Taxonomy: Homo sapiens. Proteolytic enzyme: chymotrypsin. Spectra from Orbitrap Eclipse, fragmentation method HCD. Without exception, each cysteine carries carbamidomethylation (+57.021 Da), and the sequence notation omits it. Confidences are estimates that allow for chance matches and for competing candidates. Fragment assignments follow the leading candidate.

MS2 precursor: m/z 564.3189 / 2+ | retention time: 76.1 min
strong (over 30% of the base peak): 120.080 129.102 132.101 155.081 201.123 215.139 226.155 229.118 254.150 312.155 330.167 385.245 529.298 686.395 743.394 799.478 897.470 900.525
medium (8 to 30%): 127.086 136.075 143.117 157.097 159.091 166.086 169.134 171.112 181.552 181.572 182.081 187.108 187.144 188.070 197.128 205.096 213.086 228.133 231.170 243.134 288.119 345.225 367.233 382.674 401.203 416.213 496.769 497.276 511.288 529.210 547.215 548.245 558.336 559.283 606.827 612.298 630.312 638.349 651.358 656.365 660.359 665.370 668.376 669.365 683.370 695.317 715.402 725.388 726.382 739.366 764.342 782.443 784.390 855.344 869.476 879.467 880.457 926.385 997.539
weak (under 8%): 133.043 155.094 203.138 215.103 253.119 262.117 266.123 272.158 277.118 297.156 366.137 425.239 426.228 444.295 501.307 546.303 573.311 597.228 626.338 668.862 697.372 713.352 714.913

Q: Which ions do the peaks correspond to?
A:
mz,ion
132.101,y(1) +L
231.170,y(2) +V
385.245,y(4) +PG
215.103,b(2) +DV
630.312,b(6)
743.394,b(7) +L
897.470,b(9) +PG
367.233,y(4)-H2O
612.298,b(6)-H2O
725.388,b(7)-H2O
879.467,b(9)-H2O
187.108,a(2)
715.402,a(7)
869.476,a(9)
254.150,int. PGV
288.119,int. TDA
401.203,int. TDAL
416.213,int. KTDA

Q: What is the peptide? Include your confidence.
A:
#1 DVKTDALPGVL, confident

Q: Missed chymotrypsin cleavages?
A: Missed sites: 0.

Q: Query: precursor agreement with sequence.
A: Calculated m/z 564.3190 implies an error of -0.1 ppm.

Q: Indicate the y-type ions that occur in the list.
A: y1, y2 and y4.

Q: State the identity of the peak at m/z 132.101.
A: You are looking at y(1) at m/z 132.101, which corresponds to the last residue (L), charge 1+.